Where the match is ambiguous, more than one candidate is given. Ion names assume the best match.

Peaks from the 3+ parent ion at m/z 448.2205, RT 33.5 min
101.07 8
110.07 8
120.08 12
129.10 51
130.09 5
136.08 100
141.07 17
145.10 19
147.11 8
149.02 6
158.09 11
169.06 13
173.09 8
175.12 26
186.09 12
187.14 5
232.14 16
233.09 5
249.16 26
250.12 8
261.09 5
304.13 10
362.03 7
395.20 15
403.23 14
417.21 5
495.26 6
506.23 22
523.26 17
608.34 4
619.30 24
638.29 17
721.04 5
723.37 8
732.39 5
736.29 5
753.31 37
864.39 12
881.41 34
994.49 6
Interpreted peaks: y1 +R at 175.12; y2 +G at 232.14; y3 +Y at 395.20; y4 +Q at 523.26; y5 +D at 638.29; y6 +D at 753.31; y7 +K at 881.41; y8 +L at 994.49; b2 +AN at 186.09; y4-NH3 at 506.23; y6-NH3 at 736.29; y7-NH3 at 864.39; b2-NH3 at 169.06; a2 at 158.09; Imm-Q at 101.07; Imm-Y at 136.08
Best candidate: ANYLKDDQYGR [probable]
Molecular formula: C58H87N17O20; Theoretical neutral mass: 1341.6313 Da; Backbone bonds with an ion: 9 of 10; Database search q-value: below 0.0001; Residues the ladder does not order: A1-N2

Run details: Sampled organism(s): Schistosoma mansoni. Recorded for this sample: material: male posterior third (back end); time: adult, 45 days after mouse infection; sex: male. Peptides were produced with trypsin as the protease.